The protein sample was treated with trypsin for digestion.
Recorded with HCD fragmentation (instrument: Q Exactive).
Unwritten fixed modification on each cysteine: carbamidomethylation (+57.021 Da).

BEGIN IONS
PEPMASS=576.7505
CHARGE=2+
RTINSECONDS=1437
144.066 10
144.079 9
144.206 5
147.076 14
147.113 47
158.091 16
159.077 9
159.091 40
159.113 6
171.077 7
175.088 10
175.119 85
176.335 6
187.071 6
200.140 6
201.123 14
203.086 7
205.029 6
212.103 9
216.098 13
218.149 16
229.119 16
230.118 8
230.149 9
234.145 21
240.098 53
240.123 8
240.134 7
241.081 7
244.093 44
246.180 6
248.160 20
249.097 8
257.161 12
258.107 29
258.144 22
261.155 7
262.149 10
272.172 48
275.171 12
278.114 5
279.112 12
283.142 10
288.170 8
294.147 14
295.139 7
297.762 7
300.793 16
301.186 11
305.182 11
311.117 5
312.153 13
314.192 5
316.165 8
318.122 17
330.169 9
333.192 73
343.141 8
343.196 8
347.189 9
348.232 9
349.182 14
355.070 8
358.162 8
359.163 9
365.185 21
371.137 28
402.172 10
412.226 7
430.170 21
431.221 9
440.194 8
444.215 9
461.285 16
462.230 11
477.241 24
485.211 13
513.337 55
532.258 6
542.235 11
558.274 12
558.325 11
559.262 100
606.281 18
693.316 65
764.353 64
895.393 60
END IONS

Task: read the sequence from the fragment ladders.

A neutral mass of 1151.486 Da follows from the precursor at m/z 576.7505 with charge 2+.

y ladder as read from the C-terminus, with water plus a proton (19.018) as the base:
y1 175.119: +156.101 = R
y2 262.149: +87.030 = S
y3 349.182: +87.033 = S
y4 477.241: +128.059 = Q
y5 606.281: +129.040 = E
y6 693.316: +87.035 = S
y7 764.353: +71.037 = A
y8 895.393: +131.040 = M
MH+ exceeds the last y ion by 257.10, corresponding to a gap that could be A + W, or C(+57.02) + P, or E + Q

Partial sequence: <gap 257.10>MASEQSSR.

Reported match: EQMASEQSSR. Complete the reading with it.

EQ accounts for the 257.10 gap (calc. 257.101).
Its calculated mass is 1151.488 Da, and the precursor gives 1151.486.

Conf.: secure
Ions assigned:
| m/z | ion |
|---|---|
| 158.091 | y1-NH3+ |
| 175.119 | y1+ |
| 240.098 | b2-H2O+ |
| 241.081 | b2-NH3+ |
| 258.107 | b2+ |
| 262.149 | y2+ |
| 349.182 | y3+ |
| 371.137 | b3-H2O+ |
| 477.241 | y4+ |
| 606.281 | y5+ |
| 693.316 | y6+ |
| 764.353 | y7+ |
| 895.393 | y8+ |